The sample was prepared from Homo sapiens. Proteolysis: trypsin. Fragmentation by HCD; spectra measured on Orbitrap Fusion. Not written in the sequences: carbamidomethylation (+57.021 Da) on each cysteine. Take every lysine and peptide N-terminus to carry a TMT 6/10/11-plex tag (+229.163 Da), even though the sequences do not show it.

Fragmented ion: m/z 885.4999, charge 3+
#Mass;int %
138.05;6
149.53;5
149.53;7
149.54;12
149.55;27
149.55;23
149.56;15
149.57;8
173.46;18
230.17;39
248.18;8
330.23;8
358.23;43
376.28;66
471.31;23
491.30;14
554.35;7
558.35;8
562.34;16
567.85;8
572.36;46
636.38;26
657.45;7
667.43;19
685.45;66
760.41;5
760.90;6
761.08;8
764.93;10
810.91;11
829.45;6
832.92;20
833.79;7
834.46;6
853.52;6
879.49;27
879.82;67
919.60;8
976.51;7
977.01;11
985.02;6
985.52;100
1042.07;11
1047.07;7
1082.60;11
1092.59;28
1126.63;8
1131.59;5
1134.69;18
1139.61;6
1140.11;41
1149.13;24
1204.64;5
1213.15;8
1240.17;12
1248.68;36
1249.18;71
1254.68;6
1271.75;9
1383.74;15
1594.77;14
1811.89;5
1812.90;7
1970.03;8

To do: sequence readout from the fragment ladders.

Precursor m/z 885.4999 at 3+ works out to 2653.478 Da neutral mass.

y series from the C-terminal end, starting value H2O + H+ (19.018):
y1 376.28: +357.26 = K(+229.16)
y2 491.30: +115.02 = tentatively D
y3 562.34: +71.04 = A
y4 919.60: +357.26 = K(+229.16)
y6 1134.69: +215.09 = maybe N + T, or Q + S; order not shown
y7 1271.75: +137.06 = H
y(n) 1970.03: +698.28 = residues left unassigned
The whole peptide (MH+) lies 684.46 above the last y ion, matching residues left unassigned

Take a proton (1.007) as the start and read the b series from the N-terminus:
b1 358.23: +357.22 = Q with the terminal +229.16
b2 471.31: +113.08 = L/I
b3 572.36: +101.05 = T
b4 685.45: +113.09 = L/I
b(n) 1126.63: +441.18 = residues left unassigned
b(n) 1254.68: +128.05 = Q
b(n) 1383.74: +129.06 = E

So far the sequence reads QLTL[441.18]QEH[215.09]KA[115.02]K, with masses in place of the unread parts. L stands for leucine or isoleucine, which have the same mass.

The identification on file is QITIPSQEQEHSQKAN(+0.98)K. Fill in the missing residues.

Gap 441.18 -> PSQE (441.186)
Gap 215.09 -> SQ (215.091)
Gap 115.02 -> N(+0.98) (115.027)
Calculated mass 2653.464 Da; observed 2653.478 Da.

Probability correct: 99%
Assigned peaks:
985.52 → y13++
879.82 → parent-NH3+++
685.45 → b4+
376.28 → y1+
572.36 → b3+
358.23 → b1+
1140.11 → b16++
230.17 → tag ion
1092.59 → y15++
879.49 → parent-H2O+++
636.38 → y7++
1149.13 → y16++
471.31 → b2+
667.43 → b4-H2O+
1134.69 → y6+
562.34 → y3+
1383.74 → b10+
491.30 → y2+
1042.07 → y14++
1082.60 → b15++
977.01 → y13-NH3++
764.93 → y9++
1271.75 → y7+
1126.63 → b8+
1970.03 → y13+
330.23 → a1+
919.60 → y4+
567.85 → y6++
1047.07 → b14++
554.35 → b3-H2O+
657.45 → a4+
976.51 → y13-H2O++
1254.68 → b9+
829.45 → y10++
760.90 → b11++
1131.59 → b16-NH3++